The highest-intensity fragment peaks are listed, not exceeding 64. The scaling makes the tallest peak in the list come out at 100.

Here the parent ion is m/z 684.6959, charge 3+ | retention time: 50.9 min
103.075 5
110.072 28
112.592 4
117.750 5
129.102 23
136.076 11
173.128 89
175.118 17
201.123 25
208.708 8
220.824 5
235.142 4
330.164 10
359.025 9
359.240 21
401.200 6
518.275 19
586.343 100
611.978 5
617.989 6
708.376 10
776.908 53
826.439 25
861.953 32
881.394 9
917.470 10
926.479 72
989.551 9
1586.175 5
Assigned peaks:
110.072,immonium H
173.128,a2
175.118,y1
201.123,b2
330.164,b3
359.240,y3
401.200,b4
586.343,y10²⁺
617.989,y16³⁺
708.376,y12²⁺
776.908,y13²⁺
826.439,y14²⁺
861.953,y15²⁺
881.394,b8
917.470,y16-H2O²⁺
926.479,y16²⁺
Matches:
  SIEAVHEDIRVLSEDAIR [90%]
Modified residues: none
Precursor mass error: +0.6 ppm
Backbone bonds with an ion: 8 of 17
Organism: Homo sapiens
Neutral mass: 2051.066 Da

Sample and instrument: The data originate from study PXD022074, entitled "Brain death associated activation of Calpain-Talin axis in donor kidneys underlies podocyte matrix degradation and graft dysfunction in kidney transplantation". The specimen is from Homo sapiens. The protease here was trypsin. Note that the instrument was Q Exactive HF.